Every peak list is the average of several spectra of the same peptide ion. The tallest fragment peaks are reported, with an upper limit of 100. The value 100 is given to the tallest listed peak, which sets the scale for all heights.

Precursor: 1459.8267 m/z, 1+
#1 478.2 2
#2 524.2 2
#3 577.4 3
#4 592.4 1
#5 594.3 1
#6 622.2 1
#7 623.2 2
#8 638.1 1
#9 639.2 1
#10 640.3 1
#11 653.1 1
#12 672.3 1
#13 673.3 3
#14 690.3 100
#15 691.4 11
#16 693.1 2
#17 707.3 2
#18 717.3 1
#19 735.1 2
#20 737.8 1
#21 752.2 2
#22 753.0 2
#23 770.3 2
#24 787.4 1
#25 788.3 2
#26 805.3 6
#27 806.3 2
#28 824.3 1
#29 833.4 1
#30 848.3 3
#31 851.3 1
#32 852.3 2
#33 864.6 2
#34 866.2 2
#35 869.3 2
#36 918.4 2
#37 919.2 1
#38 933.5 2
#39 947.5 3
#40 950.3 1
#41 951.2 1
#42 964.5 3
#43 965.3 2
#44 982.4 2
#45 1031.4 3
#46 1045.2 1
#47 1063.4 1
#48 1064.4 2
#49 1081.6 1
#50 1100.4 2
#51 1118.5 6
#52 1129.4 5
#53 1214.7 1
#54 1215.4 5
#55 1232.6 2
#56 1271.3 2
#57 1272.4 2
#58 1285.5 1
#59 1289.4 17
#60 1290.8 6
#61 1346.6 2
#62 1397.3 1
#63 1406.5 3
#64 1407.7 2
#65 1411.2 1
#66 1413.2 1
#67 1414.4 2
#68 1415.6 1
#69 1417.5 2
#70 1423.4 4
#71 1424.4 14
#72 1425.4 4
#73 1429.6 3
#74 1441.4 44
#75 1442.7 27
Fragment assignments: 690.3 y(6); 691.4 y(6) iso1; 805.3 y(7); 806.3 y(7) iso1; 964.5 b(10)-H2O; 982.4 b(10); 1118.5 y(10); 1232.6 y(11); 1289.4 y(12); 1442.7 p-NH3
Call: LGGNSLLDLVVFGR
P(correct): 99%
Modified residues: none | Protein match: Succinate dehydrogenase flavoprotein subunit (sdhA, P0AC41) | Protein positions: 400-413 | Species: Escherichia coli | Order not fixed by the main ion series: L1-G2, S5-L7, L9-V10, V11-R14

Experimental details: The sample was sourced from Escherichia coli. How were the ions fragmented? By CID. Fragment tolerance: 0.5 m/z.